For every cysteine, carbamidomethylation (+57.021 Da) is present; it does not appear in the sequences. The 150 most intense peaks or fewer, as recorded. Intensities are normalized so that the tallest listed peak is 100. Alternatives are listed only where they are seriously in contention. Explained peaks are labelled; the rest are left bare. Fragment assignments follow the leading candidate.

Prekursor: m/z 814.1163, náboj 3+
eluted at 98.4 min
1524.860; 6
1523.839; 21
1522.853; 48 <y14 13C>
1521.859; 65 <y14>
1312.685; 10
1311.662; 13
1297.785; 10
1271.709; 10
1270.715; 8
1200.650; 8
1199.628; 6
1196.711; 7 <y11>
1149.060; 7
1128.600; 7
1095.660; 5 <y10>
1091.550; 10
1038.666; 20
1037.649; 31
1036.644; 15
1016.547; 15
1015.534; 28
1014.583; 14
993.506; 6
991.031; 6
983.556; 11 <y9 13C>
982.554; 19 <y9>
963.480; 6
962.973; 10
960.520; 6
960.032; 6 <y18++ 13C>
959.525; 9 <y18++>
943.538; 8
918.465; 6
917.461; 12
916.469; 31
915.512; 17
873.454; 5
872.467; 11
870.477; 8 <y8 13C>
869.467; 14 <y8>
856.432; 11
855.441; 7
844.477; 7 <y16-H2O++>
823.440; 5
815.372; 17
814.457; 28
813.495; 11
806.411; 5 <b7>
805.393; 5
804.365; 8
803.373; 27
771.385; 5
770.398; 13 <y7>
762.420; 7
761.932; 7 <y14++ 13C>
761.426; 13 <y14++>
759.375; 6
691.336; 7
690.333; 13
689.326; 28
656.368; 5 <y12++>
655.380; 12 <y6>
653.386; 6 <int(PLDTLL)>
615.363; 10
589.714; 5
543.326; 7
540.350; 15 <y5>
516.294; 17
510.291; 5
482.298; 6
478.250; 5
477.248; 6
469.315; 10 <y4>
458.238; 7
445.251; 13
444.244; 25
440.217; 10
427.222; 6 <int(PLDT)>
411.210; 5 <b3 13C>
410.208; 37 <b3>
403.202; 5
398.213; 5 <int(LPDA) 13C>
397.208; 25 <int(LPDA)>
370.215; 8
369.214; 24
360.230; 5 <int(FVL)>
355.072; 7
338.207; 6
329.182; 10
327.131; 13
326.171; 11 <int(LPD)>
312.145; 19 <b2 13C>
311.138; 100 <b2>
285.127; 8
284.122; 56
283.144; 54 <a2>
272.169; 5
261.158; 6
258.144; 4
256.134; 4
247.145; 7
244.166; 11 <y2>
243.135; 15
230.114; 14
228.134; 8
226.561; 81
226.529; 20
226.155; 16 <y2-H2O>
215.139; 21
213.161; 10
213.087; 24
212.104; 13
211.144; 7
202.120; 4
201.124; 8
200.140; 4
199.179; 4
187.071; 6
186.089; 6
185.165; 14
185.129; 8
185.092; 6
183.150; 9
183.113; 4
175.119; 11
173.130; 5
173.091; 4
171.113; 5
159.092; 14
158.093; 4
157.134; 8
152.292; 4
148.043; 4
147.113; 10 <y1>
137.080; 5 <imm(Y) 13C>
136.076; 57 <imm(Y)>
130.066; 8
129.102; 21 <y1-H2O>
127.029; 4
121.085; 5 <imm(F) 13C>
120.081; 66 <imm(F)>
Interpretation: YFVLPDALPLDTLLVDDAPKPK [99%]
Chemical formula: C116H182N24O33
Precursor mass error: -1.2 ppm
Matched intensity: 39%
Bonds covered: 16 of 21
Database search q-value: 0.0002
Order not fixed by the main ion series: Y1-F2, P5-A7, P9-L10, P19-K20

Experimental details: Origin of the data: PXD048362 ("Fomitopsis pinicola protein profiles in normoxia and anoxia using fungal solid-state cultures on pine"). The origin of the sample is Fomitopsis pinicola. Digested with trypsin. Instrument: Orbitrap Exploris 480.